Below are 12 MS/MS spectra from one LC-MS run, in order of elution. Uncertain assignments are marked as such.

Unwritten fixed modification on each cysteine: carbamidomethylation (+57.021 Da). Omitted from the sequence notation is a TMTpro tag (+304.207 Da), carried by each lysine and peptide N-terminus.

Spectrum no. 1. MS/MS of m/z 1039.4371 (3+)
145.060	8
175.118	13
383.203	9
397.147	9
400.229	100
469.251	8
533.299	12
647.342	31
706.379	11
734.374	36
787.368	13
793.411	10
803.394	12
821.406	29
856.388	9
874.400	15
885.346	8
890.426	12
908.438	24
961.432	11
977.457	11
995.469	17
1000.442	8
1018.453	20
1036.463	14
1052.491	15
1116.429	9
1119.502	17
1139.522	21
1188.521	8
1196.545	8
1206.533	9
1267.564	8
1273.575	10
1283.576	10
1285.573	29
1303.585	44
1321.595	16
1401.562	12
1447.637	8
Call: GGGGNSSSSGSGSGSGSGSPSTGSSGSSSS(+79.97)PGAR, strong
Calculated monoisotopic mass: 3115.2884 Da
Share of listed intensity explained: 84%
Bond coverage: 15 of 33
Order taken from the database: G1-G4, G14-S19, P20-T22, G23-S25, G26-S30, P31-A33
Assigned peaks:
145.060	8	SG internal
175.118	13	y(1)
383.203	9	y(4)-NH3
397.147	9	unassigned
400.229	100	y(4)
469.251	8	y(5)-H3PO4
533.299	12	b(4)
647.342	31	b(5)
706.379	11	a(6)
734.374	36	b(6)
787.368	13	y(9)-H3PO4
793.411	10	a(7)
803.394	12	b(7)-H2O
821.406	29	b(7)
856.388	9	unassigned
874.400	15	y(10)-H3PO4
885.346	8	y(9)
890.426	12	b(8)-H2O
908.438	24	b(8)
961.432	11	y(11)-H3PO4
977.457	11	b(9)-H2O
995.469	17	b(9)
1000.442	8	unassigned
1018.453	20	y(12)-H3PO4
1036.463	14	unassigned
1052.491	15	b(10)
1116.429	9	y(12)
1119.502	17	y(13)-H3PO4
1139.522	21	b(11)
1188.521	8	unassigned
1196.545	8	b(12)
1206.533	9	y(14)-H3PO4
1267.564	8	unassigned
1273.575	10	unassigned
1283.576	10	b(13)
1285.573	29	unassigned
1303.585	44	y(15)-H3PO4
1321.595	16	unassigned
1401.562	12	y(15)
1447.637	8	y(17)-H3PO4

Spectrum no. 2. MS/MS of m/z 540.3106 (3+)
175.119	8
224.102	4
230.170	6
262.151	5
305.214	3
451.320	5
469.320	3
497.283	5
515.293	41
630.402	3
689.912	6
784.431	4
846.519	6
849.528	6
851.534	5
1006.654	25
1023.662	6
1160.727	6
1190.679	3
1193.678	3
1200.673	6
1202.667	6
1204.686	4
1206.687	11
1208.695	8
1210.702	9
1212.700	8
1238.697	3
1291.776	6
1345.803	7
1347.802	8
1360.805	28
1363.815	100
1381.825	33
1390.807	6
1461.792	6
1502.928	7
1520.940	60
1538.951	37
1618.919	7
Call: KSLS(+79.97)PGVSR, very strong
Calculated monoisotopic mass: 1617.9101 Da
Share of listed intensity explained: 22%
Bond coverage: 4 of 8
Order taken from the database: K1-L3, P5-V7
Assigned peaks:
175.119	8	y(1)
224.102	4	unassigned
230.170	6	unassigned
262.151	5	y(2)
305.214	3	whole tag
451.320	5	unassigned
469.320	3	b(3)(2+)
497.283	5	y(5)-H2O
515.293	41	y(5)
630.402	3	b(7)-H3PO4(2+)
689.912	6	unassigned
784.431	4	y(8)-H3PO4
846.519	6	unassigned
849.528	6	unassigned
851.534	5	unassigned
1006.654	25	b(4)-H3PO4
1023.662	6	unassigned
1160.727	6	b(6)-H3PO4
1190.679	3	unassigned
1193.678	3	unassigned
1200.673	6	unassigned
1202.667	6	unassigned
1204.686	4	unassigned
1206.687	11	unassigned
1208.695	8	unassigned
1210.702	9	unassigned
1212.700	8	unassigned
1238.697	3	unassigned
1291.776	6	unassigned
1345.803	7	unassigned
1347.802	8	unassigned
1360.805	28	unassigned
1363.815	100	unassigned
1381.825	33	unassigned
1390.807	6	unassigned
1461.792	6	unassigned
1502.928	7	unassigned
1520.940	60	unassigned
1538.951	37	unassigned
1618.919	7	p

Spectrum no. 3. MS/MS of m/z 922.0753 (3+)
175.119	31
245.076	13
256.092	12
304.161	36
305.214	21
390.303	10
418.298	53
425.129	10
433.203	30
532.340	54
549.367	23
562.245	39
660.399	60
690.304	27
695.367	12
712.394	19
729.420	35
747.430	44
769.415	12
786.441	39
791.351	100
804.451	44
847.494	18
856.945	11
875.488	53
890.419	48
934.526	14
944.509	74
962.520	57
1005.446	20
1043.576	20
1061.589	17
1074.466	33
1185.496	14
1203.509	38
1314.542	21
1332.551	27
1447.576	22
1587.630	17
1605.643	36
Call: LNQSGASVGTDEES(+79.97)DVTQEEER, very strong
Calculated monoisotopic mass: 2763.2045 Da
Share of listed intensity explained: 88%
Bond coverage: 16 of 21
Order taken from the database: G9-S14
Assigned peaks:
175.119	31	y(1)
245.076	13	DE internal
256.092	12	unassigned
304.161	36	y(2)
305.214	21	whole tag
390.303	10	a(1)
418.298	53	b(1)
425.129	10	unassigned
433.203	30	y(3)
532.340	54	b(2)
549.367	23	unassigned
562.245	39	y(4)
660.399	60	b(3)
690.304	27	y(5)
695.367	12	unassigned
712.394	19	unassigned
729.420	35	b(4)-H2O
747.430	44	b(4)
769.415	12	unassigned
786.441	39	b(5)-H2O
791.351	100	y(6)
804.451	44	b(5)
847.494	18	a(6)
856.945	11	unassigned
875.488	53	b(6)
890.419	48	y(7)
934.526	14	a(7)
944.509	74	b(7)-H2O
962.520	57	b(7)
1005.446	20	y(8)
1043.576	20	b(8)-H2O
1061.589	17	b(8)
1074.466	33	y(9)-H3PO4
1185.496	14	unassigned
1203.509	38	y(10)-H3PO4
1314.542	21	unassigned
1332.551	27	y(11)-H3PO4
1447.576	22	y(12)-H3PO4
1587.630	17	unassigned
1605.643	36	y(14)-H3PO4

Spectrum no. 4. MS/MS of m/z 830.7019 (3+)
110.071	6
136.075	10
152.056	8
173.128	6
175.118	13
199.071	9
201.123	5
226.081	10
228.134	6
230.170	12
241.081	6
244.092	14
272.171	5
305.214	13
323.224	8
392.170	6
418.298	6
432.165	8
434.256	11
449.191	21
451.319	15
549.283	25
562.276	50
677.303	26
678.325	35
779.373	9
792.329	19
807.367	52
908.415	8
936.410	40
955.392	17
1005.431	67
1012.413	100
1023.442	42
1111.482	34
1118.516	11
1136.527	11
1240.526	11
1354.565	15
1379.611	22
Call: EDEEESLNEVGYDDIGGCR, very strong
Calculated monoisotopic mass: 2489.0825 Da
Share of listed intensity explained: 91%
Bond coverage: 17 of 18
Order taken from the database: G17-C18
Assigned peaks:
110.071	6	unassigned
136.075	10	imm. Y
152.056	8	unassigned
173.128	6	SL-CO internal
175.118	13	y(1)
199.071	9	unassigned
201.123	5	SL internal
226.081	10	NE-H2O internal
228.134	6	LN internal
230.170	12	unassigned
241.081	6	unassigned
244.092	14	NE internal
272.171	5	unassigned
305.214	13	whole tag
323.224	8	unassigned
392.170	6	y(3)
418.298	6	unassigned
432.165	8	y(4)-NH3
434.256	11	b(1)
449.191	21	y(4)
451.319	15	unassigned
549.283	25	b(2)
562.276	50	y(5)
677.303	26	y(6)
678.325	35	b(3)
779.373	9	a(4)
792.329	19	y(7)
807.367	52	b(4)
908.415	8	a(5)
936.410	40	b(5)
955.392	17	y(8)
1005.431	67	b(6)-H2O
1012.413	100	y(9)
1023.442	42	b(6)
1111.482	34	y(10)
1118.516	11	b(7)-H2O
1136.527	11	b(7)
1240.526	11	y(11)
1354.565	15	y(12)
1379.611	22	b(9)

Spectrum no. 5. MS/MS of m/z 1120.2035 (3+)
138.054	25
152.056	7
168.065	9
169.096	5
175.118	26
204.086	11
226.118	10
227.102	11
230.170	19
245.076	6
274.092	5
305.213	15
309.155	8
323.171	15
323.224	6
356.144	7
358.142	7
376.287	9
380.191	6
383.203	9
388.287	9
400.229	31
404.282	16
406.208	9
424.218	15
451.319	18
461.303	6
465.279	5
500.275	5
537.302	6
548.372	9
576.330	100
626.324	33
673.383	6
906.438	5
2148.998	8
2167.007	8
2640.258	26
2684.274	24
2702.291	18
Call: VGDPPQT(+79.97)LPEEPMEVQGAERTSPEPQR, weak or VGDPPQTLPEEPMEVQGAERTS(+79.97)PEPQR, weak
The doubt is over which residue is modified.
Assigned peaks, assuming the first:
138.054	25	unassigned
152.056	7	unassigned
168.065	9	unassigned
169.096	5	unassigned
175.118	26	y(1)
204.086	11	unassigned
226.118	10	PQ internal
227.102	11	PE internal
230.170	19	unassigned
245.076	6	unassigned
274.092	5	unassigned
305.213	15	whole tag
309.155	8	unassigned
323.171	15	PPQ internal
323.224	6	unassigned
356.144	7	PEE internal
358.142	7	EPM internal
376.287	9	a(1)
380.191	6	unassigned
383.203	9	y(3)-NH3
388.287	9	unassigned
400.229	31	y(3)
404.282	16	b(1)
406.208	9	unassigned
424.218	15	unassigned
451.319	18	unassigned
461.303	6	b(2)
465.279	5	unassigned
500.275	5	unassigned
537.302	6	unassigned
548.372	9	unassigned
576.330	100	b(3)
626.324	33	y(5)
673.383	6	b(4)
906.438	5	y(16)(2+)
2148.998	8	y(19)-H2O
2167.007	8	y(19)
2640.258	26	unassigned
2684.274	24	unassigned
2702.291	18	unassigned

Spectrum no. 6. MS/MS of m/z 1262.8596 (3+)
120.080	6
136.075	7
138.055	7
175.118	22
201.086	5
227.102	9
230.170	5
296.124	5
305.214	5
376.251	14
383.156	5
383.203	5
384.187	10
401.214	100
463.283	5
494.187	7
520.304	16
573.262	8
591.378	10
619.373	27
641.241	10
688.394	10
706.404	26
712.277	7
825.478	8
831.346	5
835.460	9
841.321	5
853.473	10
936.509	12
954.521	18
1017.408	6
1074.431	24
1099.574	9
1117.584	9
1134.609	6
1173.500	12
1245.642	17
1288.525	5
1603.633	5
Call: ASGVSFTYQPES(+79.97)SEEAEAEDDVGGEEEGDPER, weak or ASGVSFTYQPESS(+79.97)EEAEAEDDVGGEEEGDPER, weak
The doubt is over which residue is modified.
Assigned peaks, assuming the first:
120.080	6	imm. F
136.075	7	imm. Y
138.055	7	unassigned
175.118	22	y(1)
201.086	5	EA internal
227.102	9	PE internal
230.170	5	unassigned
296.124	5	unassigned
305.214	5	whole tag
376.251	14	b(1)
383.156	5	unassigned
383.203	5	y(3)-H2O
384.187	10	y(3)-NH3
401.214	100	y(3)
463.283	5	b(2)
494.187	7	unassigned
520.304	16	b(3)
573.262	8	y(5)
591.378	10	a(4)
619.373	27	b(4)
641.241	10	unassigned
688.394	10	b(5)-H2O
706.404	26	b(5)
712.277	7	unassigned
825.478	8	a(6)
831.346	5	y(7)
835.460	9	b(6)-H2O
841.321	5	unassigned
853.473	10	b(6)
936.509	12	b(7)-H2O
954.521	18	b(7)
1017.408	6	y(9)
1074.431	24	y(10)
1099.574	9	b(8)-H2O
1117.584	9	b(8)
1134.609	6	unassigned
1173.500	12	y(11)
1245.642	17	b(9)
1288.525	5	y(12)
1603.633	5	y(15)

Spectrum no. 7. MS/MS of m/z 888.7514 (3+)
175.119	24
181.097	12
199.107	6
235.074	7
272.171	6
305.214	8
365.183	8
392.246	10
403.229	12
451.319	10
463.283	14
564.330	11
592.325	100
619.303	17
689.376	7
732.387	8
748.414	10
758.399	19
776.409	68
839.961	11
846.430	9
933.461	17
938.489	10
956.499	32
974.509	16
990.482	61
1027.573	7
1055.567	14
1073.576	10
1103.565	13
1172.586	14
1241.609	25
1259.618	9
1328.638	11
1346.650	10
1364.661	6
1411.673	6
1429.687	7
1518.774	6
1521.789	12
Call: SAEPSPTVM(+15.99)SSS(+79.97)LGSNLSELDR, strong or SAEPSPTVM(+15.99)SS(+79.97)SLGSNLSELDR, very weak
The doubt is over which residue is modified.
Calculated monoisotopic mass: 2663.2322 Da
Share of listed intensity explained: 81%
Bond coverage: 15 of 21
Order taken from the database: P6-T7, M9-S12, S18-E19, L20-D21
Assigned peaks, assuming the first:
175.119	24	y(1)
181.097	12	PT-H2O internal
199.107	6	PT internal
235.074	7	M(+15.99)S internal
272.171	6	unassigned
305.214	8	whole tag
365.183	8	unassigned
392.246	10	b(1)
403.229	12	y(3)
451.319	10	unassigned
463.283	14	b(2)
564.330	11	a(3)
592.325	100	b(3)
619.303	17	y(5)
689.376	7	b(4)
732.387	8	y(6)
748.414	10	a(5)
758.399	19	b(5)-H2O
776.409	68	b(5)
839.961	11	unassigned
846.430	9	y(7)
933.461	17	y(8)
938.489	10	unassigned
956.499	32	b(7)-H2O
974.509	16	b(7)
990.482	61	y(9)
1027.573	7	unassigned
1055.567	14	b(8)-H2O
1073.576	10	b(8)
1103.565	13	y(10)
1172.586	14	y(11)-H3PO4
1241.609	25	unassigned
1259.618	9	y(12)-H3PO4
1328.638	11	unassigned
1346.650	10	y(13)-H3PO4
1364.661	6	unassigned
1411.673	6	unassigned
1429.687	7	unassigned
1518.774	6	unassigned
1521.789	12	unassigned

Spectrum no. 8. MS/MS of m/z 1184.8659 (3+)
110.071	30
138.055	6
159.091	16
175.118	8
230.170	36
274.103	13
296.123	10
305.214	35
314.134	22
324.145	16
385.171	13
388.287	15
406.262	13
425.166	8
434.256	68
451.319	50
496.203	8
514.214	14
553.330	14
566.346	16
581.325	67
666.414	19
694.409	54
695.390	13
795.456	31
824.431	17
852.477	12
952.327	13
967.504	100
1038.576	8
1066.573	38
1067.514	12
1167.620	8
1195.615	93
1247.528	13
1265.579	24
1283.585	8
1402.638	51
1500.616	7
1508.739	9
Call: EFITGDVEPTDAESAWHS(+79.97)ENEEEDK, very strong
Calculated monoisotopic mass: 3551.5750 Da
Share of listed intensity explained: 89%
Bond coverage: 15 of 24
Order taken from the database: P9-D11, A12-W16, H17-E19, N20-E21
Assigned peaks:
110.071	30	imm. H
138.055	6	unassigned
159.091	16	imm. W
175.118	8	unassigned
230.170	36	unassigned
274.103	13	TGD internal
296.123	10	PTD-H2O internal
305.214	35	whole tag
314.134	22	PTD internal
324.145	16	WH internal
385.171	13	PTDA internal
388.287	15	unassigned
406.262	13	a(1)
425.166	8	unassigned
434.256	68	b(1)
451.319	50	y(1)
496.203	8	unassigned
514.214	14	PTDAE internal
553.330	14	a(2)
566.346	16	y(2)
581.325	67	b(2)
666.414	19	a(3)
694.409	54	b(3)
695.390	13	y(3)
795.456	31	b(4)
824.431	17	y(4)
852.477	12	b(5)
952.327	13	unassigned
967.504	100	b(6)
1038.576	8	a(7)
1066.573	38	b(7)
1067.514	12	y(6)
1167.620	8	a(8)
1195.615	93	b(8)
1247.528	13	unassigned
1265.579	24	y(8)-H3PO4
1283.585	8	unassigned
1402.638	51	y(9)-H3PO4
1500.616	7	y(9)
1508.739	9	b(11)

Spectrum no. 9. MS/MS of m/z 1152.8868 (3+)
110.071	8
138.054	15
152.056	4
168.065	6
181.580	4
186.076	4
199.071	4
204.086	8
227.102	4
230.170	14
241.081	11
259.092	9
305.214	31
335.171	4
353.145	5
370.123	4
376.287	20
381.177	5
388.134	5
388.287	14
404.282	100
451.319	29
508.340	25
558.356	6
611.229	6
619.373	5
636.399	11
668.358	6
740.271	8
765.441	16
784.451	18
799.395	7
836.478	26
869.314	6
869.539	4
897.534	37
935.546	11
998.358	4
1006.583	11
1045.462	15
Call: VPGPELPGSEEEEEEEES(+79.97)LAVAEQGK, weak or VPGPELPGS(+79.97)EEEEEEEESLAVAEQGK, very weak
The doubt is over which residue is modified.
Assigned peaks, assuming the first:
110.071	8	unassigned
138.054	15	unassigned
152.056	4	unassigned
168.065	6	unassigned
181.580	4	unassigned
186.076	4	unassigned
199.071	4	unassigned
204.086	8	unassigned
227.102	4	PE internal
230.170	14	unassigned
241.081	11	EE-H2O internal
259.092	9	EE internal
305.214	31	whole tag
335.171	4	unassigned
353.145	5	unassigned
370.123	4	EEE-H2O internal
376.287	20	a(1)
381.177	5	PGPE internal
388.134	5	EEE internal
388.287	14	unassigned
404.282	100	b(1)
451.319	29	y(1)
508.340	25	y(2)
558.356	6	b(3)
611.229	6	unassigned
619.373	5	y(3)-NH3
636.399	11	y(3)
668.358	6	unassigned
740.271	8	unassigned
765.441	16	y(4)
784.451	18	b(5)
799.395	7	unassigned
836.478	26	y(5)
869.314	6	unassigned
869.539	4	a(6)
897.534	37	b(6)
935.546	11	y(6)
998.358	4	unassigned
1006.583	11	y(7)
1045.462	15	unassigned

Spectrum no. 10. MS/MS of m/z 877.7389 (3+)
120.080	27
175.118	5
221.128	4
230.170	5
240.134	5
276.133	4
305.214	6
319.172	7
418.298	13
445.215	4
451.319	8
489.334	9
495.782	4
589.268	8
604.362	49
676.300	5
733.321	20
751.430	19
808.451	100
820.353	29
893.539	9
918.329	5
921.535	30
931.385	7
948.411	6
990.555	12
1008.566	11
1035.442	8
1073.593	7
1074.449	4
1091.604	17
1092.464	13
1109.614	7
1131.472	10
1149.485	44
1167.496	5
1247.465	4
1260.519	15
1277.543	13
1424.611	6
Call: LADFGLSTFQGGSQSGSGSGS(+79.97)GSR, strong or LADFGLSTFQGGSQSGSGS(+79.97)GSGSR, very weak or LADFGLSTFQGGSQSGSGSGSGS(+79.97)R, very weak
The doubt is over which residue is modified.
Calculated monoisotopic mass: 2630.1934 Da
Share of listed intensity explained: 87%
Bond coverage: 12 of 23
Order taken from the database: F9-Q10, G11-Q14, S15-S21, G22-S23
Assigned peaks, assuming the first:
120.080	27	imm. F
175.118	5	y(1)
221.128	4	unassigned
230.170	5	unassigned
240.134	5	unassigned
276.133	4	FQ internal
305.214	6	whole tag
319.172	7	y(3)
418.298	13	b(1)
445.215	4	y(5)-H3PO4
451.319	8	unassigned
489.334	9	b(2)
495.782	4	unassigned
589.268	8	y(7)-H3PO4
604.362	49	b(3)
676.300	5	y(8)-H3PO4
733.321	20	y(9)-H3PO4
751.430	19	b(4)
808.451	100	b(5)
820.353	29	y(10)-H3PO4
893.539	9	a(6)
918.329	5	y(10)
921.535	30	b(6)
931.385	7	unassigned
948.411	6	y(11)-H3PO4
990.555	12	b(7)-H2O
1008.566	11	b(7)
1035.442	8	y(12)-H3PO4
1073.593	7	unassigned
1074.449	4	unassigned
1091.604	17	b(8)-H2O
1092.464	13	y(13)-H3PO4
1109.614	7	b(8)
1131.472	10	unassigned
1149.485	44	y(14)-H3PO4
1167.496	5	unassigned
1247.465	4	y(14)
1260.519	15	unassigned
1277.543	13	y(15)-H3PO4
1424.611	6	y(16)-H3PO4

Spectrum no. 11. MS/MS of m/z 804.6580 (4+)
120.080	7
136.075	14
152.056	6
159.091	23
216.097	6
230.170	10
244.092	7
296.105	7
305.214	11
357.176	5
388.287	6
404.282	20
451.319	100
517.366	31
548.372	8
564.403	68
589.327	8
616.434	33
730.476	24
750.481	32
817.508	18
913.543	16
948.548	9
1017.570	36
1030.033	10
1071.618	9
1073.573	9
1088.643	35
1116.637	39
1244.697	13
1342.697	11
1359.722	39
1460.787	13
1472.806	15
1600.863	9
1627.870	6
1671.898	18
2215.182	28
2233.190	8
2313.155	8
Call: VIVNSMS(+79.97)VQDLQASQSACYWLK, very strong
Calculated monoisotopic mass: 3214.6053 Da
Share of listed intensity explained: 72%
Bond coverage: 11 of 21
Order taken from the database: S7-A17
Assigned peaks:
120.080	7	unassigned
136.075	14	imm. Y
152.056	6	unassigned
159.091	23	imm. W
216.097	6	SQ internal
230.170	10	unassigned
244.092	7	QD internal
296.105	7	unassigned
305.214	11	whole tag
357.176	5	QDL internal
388.287	6	unassigned
404.282	20	b(1)
451.319	100	y(1)
517.366	31	b(2)
548.372	8	unassigned
564.403	68	y(2)
589.327	8	unassigned
616.434	33	b(3)
730.476	24	b(4)
750.481	32	y(3)
817.508	18	b(5)
913.543	16	y(4)
948.548	9	b(6)
1017.570	36	b(7)-H3PO4
1030.033	10	unassigned
1071.618	9	unassigned
1073.573	9	y(5)
1088.643	35	unassigned
1116.637	39	b(8)-H3PO4
1244.697	13	b(9)-H3PO4
1342.697	11	unassigned
1359.722	39	unassigned
1460.787	13	unassigned
1472.806	15	b(11)-H3PO4
1600.863	9	b(12)-H3PO4
1627.870	6	unassigned
1671.898	18	b(13)-H3PO4
2215.182	28	unassigned
2233.190	8	unassigned
2313.155	8	unassigned

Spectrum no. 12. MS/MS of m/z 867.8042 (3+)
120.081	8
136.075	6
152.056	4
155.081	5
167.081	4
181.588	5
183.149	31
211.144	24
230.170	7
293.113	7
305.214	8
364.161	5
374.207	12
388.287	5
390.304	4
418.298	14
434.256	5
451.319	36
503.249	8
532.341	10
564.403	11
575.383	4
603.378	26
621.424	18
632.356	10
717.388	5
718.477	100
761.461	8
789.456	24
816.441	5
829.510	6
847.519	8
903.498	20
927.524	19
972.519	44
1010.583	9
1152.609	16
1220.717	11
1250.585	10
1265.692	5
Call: INAWNS(+79.97)PTLPIYEPGLK, very strong
Calculated monoisotopic mass: 2600.3901 Da
Share of listed intensity explained: 81%
Bond coverage: 12 of 16
Order taken from the database: S6-L9, P10-I11
Assigned peaks:
120.081	8	unassigned
136.075	6	imm. Y
152.056	4	unassigned
155.081	5	PG internal
167.081	4	unassigned
181.588	5	unassigned
183.149	31	LP-CO internal
211.144	24	LP internal
230.170	7	unassigned
293.113	7	YE internal
305.214	8	whole tag
364.161	5	unassigned
374.207	12	PIY internal
388.287	5	unassigned
390.304	4	a(1)
418.298	14	b(1)
434.256	5	unassigned
451.319	36	y(1)
503.249	8	PIYE internal
532.341	10	b(2)
564.403	11	y(2)
575.383	4	a(3)
603.378	26	b(3)
621.424	18	y(3)
632.356	10	unassigned
717.388	5	unassigned
718.477	100	y(4)
761.461	8	a(4)
789.456	24	b(4)
816.441	5	unassigned
829.510	6	y(5)-H2O
847.519	8	y(5)
903.498	20	b(5)
927.524	19	unassigned
972.519	44	b(6)-H3PO4
1010.583	9	y(6)
1152.609	16	unassigned
1220.717	11	y(8)
1250.585	10	b(8)-H2O
1265.692	5	unassigned

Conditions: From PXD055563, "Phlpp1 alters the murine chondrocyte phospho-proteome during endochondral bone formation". The origin of the sample is Mus musculus. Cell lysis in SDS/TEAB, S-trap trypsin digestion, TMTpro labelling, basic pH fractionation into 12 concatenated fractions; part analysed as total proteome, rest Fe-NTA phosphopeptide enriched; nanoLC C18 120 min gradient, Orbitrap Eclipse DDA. Sample details: material: chondrocytes; extract: phosphopeptide enriched (Fe-NTA); fraction: 08. Proteolytic enzyme: trypsin.